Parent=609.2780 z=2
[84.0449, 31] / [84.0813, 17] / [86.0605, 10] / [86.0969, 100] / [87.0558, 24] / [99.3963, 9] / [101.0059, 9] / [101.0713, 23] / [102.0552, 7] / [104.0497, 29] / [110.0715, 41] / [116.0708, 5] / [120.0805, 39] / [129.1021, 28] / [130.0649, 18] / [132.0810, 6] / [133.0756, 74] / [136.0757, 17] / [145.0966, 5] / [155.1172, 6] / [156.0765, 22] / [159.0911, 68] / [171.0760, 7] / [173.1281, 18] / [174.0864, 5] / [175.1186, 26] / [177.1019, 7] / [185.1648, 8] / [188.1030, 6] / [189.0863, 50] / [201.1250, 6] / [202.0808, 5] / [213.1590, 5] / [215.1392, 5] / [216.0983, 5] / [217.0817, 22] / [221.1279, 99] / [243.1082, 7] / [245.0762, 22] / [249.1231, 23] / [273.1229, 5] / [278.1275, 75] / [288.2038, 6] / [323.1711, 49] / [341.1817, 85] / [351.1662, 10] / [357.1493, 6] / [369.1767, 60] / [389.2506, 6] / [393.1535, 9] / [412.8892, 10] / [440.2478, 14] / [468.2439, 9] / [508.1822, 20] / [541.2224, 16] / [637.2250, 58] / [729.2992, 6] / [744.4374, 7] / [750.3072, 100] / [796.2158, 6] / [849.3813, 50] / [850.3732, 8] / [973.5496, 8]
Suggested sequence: [Gln->pyro-Glu]-QGTVVIEDDCR
P(correct): 0.99
Modified residues: cyclisation to pyroglutamate on the N-terminus; Formula: C49H80N14O20S; Calculated mass: 1216.5394 Da; Neutral mass: 1216.541 Da
Fragment ions: 175.1186 y1, 278.1275 y2, 393.1535 y3, 508.1822 y4, 637.2250 y5, 750.3072 y6, 849.3813 y7, 369.1767 b4, 468.2439 b5, 351.1662 b4-H2O, 84.0449 a1, 341.1817 a4, 440.2478 a5, 86.0969 imm. L/I, 101.0713 imm. Q, 102.0552 imm. E

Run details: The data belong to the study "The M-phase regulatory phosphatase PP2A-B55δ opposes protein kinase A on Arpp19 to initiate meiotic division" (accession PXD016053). Sample origin: Xenopus laevis. Digestion protease: trypsin. The peptides were measured on Q Exactive Plus.